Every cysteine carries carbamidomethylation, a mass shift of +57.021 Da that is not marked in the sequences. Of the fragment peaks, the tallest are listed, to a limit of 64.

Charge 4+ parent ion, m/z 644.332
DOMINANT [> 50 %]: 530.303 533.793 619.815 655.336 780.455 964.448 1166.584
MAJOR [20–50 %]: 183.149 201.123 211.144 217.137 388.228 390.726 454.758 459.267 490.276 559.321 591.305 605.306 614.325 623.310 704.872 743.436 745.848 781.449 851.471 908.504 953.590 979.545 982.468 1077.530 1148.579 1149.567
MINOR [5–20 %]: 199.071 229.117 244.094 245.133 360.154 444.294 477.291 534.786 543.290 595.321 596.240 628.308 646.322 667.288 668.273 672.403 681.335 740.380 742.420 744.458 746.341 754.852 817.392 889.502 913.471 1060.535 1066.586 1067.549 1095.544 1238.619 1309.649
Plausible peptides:
1) ESLGVHPDFLAVAGDSAGAHLAAAAAR: 99%
Modified residues: none
Monoisotopic mass: 2573.2986 Da
Matched intensity: 68%
Backbone bonds with an ion: 15 of 26
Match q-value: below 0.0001
Protein: Esterase/lipase (Rmet_3492, Q1LHL2)
Location: 142-168
Measured neutral mass: 2573.299 Da
Ions assigned: 199.071 [b2-H2O], 201.123 [int SL], 244.094 [int AGD], 360.154 [int PDF], 388.228 [y4], 390.726 [y8 2+], 454.758 [y10 2+], 459.267 [y5], 490.276 [y11 2+], 530.303 [y6], 533.793 [y12 2+], 591.305 [y13 2+], 595.321 [a6], 605.306 [b6-H2O], 619.815 [y14 2+], 623.310 [b6], 646.322 [y15-H2O 2+], 655.336 [y15 2+], 704.872 [y16 2+], 740.380 [y17 2+], 780.455 [y8], 817.392 [b8-H2O], 851.471 [y9], 908.504 [y10], 964.448 [b9-H2O], 979.545 [y11], 982.468 [b9], 1066.586 [y12], 1067.549 [a10], 1077.530 [b10-H2O], 1095.544 [b10], 1148.579 [b11-H2O], 1166.584 [b11], 1238.619 [y14], 1309.649 [y15]

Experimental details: Species of origin: Cupriavidus metallidurans CH34. Recorded for this sample: medium: Tris-buffered mineral salt medium with sodium gluconate. The digestion used trypsin. The measurements used Orbitrap Exploris 480 as the mass spectrometer and HCD for fragmentation.